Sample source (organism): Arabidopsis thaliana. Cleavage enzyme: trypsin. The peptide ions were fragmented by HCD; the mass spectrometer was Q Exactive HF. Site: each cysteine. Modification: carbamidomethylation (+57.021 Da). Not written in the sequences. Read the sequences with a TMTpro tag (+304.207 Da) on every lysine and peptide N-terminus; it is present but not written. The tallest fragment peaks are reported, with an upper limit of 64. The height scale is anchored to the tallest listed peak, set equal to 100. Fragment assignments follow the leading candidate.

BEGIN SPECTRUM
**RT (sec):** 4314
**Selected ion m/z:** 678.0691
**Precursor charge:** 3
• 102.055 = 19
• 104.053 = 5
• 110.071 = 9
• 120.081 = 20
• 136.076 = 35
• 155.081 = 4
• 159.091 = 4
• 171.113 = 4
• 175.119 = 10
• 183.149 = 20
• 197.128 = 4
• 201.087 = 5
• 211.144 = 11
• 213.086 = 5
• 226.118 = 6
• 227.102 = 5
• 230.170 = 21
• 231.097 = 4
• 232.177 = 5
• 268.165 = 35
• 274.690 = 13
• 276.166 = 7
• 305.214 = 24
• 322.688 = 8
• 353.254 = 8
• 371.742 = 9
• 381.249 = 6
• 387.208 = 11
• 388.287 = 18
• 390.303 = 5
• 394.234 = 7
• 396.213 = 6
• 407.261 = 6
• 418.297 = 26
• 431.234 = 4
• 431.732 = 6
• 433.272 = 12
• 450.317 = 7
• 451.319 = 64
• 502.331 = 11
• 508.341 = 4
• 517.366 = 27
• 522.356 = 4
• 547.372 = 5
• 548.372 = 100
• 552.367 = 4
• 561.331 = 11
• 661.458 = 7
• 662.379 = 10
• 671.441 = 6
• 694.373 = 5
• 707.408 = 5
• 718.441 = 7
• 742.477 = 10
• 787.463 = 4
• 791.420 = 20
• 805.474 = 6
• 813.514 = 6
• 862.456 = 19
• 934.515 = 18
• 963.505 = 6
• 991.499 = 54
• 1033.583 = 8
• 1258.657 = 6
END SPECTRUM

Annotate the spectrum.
{"102.055": "imm. E", "268.165": "int(PLG)", "274.690": "y2^2", "305.214": "whole tag", "381.249": "int(PLGL)", "433.272": "b1", "451.319": "y1", "548.372": "y2", "561.331": "b2", "661.458": "y3", "662.379": "b3", "791.420": "b4", "862.456": "b5", "963.505": "a6", "991.499": "b6", "1258.657": "b9"}

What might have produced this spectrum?
QQTEAEPLGLLPK
ID confidence: 99%

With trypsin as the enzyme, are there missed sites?
Missed sites: 0.

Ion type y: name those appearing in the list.
y1, y2 and y3.